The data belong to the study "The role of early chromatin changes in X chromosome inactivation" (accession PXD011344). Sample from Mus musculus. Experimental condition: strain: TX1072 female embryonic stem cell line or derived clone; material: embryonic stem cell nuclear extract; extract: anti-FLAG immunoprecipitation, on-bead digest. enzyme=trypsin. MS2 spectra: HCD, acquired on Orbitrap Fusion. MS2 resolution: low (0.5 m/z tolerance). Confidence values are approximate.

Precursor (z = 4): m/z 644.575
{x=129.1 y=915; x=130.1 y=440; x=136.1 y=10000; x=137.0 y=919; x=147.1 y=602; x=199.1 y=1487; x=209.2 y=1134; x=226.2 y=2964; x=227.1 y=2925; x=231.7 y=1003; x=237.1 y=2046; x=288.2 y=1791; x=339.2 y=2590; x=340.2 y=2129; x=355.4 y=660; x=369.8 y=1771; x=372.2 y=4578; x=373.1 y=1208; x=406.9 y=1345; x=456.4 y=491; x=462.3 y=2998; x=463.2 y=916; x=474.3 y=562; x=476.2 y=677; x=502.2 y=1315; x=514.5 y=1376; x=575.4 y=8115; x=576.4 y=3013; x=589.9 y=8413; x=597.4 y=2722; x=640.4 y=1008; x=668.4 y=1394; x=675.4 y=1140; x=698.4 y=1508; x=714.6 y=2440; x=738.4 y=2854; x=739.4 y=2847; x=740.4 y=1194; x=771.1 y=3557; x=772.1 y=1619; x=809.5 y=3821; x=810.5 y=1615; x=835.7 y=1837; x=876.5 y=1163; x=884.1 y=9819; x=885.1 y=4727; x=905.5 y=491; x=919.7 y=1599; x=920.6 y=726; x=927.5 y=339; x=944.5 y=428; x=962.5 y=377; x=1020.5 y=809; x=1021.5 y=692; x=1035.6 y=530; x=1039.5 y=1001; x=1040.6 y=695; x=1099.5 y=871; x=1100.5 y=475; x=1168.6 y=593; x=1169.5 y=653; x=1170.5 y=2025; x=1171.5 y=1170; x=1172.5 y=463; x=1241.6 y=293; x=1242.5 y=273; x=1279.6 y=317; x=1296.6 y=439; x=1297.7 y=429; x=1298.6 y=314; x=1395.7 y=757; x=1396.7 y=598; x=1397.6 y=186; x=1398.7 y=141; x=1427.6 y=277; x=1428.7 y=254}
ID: HVPQLYAPELMQEYHAAPQPQK
Confidence in the match: secure
Mods: none; Formula: C117H175N31O33S; Monoisotopic mass: 2574.2689 Da; Explained intensity: 71%; Cleavages seen: 17 of 21; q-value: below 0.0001; From protein: Unconventional myosin-XIX (Myo19, Q5SV80); Organism: Mus musculus; Observed mass: 2574.271 Da
Fragment annotation: immonium Y = 136.1, y15++ = 884.1, y15+++ = 589.9, b5+ = 575.4, y3+ = 372.2, b7+ = 809.5, y13++ = 771.1, b5+ isotope = 576.4, b4+ = 462.3, b6+ = 738.4, y7+ = 739.4, y5+ = 597.4, y12++ = 714.6, b2+ = 237.1, y20++ = 1170.5, y14++ = 835.7, b5++ = 288.2, b6++ = 369.8, b7+ isotope = 810.5, y16++ = 919.7, y6+ = 668.4, y13+++ = 514.5, y3+ isotope = 373.1, y7+ isotope = 740.4, y8+ = 876.5, a2+ = 209.2, b4++ = 231.7, y9+ = 1039.5, b4+ isotope = 463.2, y1-H2O+ = 129.1, y9+ isotope = 1040.6, y1+ = 147.1, y10+ = 1168.6, b9+ = 1035.6, y11+ = 1296.6, y11+ isotope = 1297.7, y12+ = 1427.6, y12+ isotope = 1428.7